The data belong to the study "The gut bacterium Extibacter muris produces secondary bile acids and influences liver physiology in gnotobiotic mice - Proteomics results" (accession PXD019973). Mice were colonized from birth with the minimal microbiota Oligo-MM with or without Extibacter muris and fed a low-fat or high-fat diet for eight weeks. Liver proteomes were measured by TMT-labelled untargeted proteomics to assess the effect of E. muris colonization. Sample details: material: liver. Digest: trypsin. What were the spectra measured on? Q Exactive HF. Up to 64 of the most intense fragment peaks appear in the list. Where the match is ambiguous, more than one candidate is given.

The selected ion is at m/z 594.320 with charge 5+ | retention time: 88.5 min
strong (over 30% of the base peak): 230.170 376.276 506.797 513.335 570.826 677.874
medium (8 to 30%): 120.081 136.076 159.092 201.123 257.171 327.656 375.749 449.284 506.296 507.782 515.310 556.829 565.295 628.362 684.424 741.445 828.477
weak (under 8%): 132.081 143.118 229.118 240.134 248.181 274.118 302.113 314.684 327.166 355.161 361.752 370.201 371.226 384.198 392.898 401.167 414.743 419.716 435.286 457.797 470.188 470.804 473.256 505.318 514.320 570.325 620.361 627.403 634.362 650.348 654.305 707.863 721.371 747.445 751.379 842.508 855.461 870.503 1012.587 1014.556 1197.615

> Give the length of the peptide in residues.
Residues: 19.

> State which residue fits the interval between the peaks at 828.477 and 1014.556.
The distance between the peaks is 186.079, which fits the residue mass of tryptophan (W), 186.079.

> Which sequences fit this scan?
[+229.1629]-K[+229.1629]YFDQVDISNGLDWSLDHK[+229.1629], 0.99

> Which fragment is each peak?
{"y1 +K[+229.1629]": 376.276, "y2 +H": 513.335, "y2++": 257.171, "y3 +D": 628.362, "y3++": 314.684, "y4 +L": 741.445, "y4++": 371.226, "y5 +S": 828.477, "y5++": 414.743, "y6 +W": 1014.556, "y6++": 507.782, "y7++ +D": 565.295, "y9++ +GL": 650.348, "b2++ +[+229.1629]-K[+229.1629]Y": 375.749, "b3++ +F": 449.284, "b4 +D": 1012.587, "b4++": 506.797, "b5++ +Q": 570.826, "b6++ +V": 620.361, "b7++ +D": 677.874, "int IS": 201.123, "int DI": 229.118, "int WS": 274.118, "int DW": 302.113, "imm F": 120.081, "imm Y": 136.076, "imm W": 159.092, "tag ion": 230.170}

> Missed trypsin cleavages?
Total missed: 1 (after K1).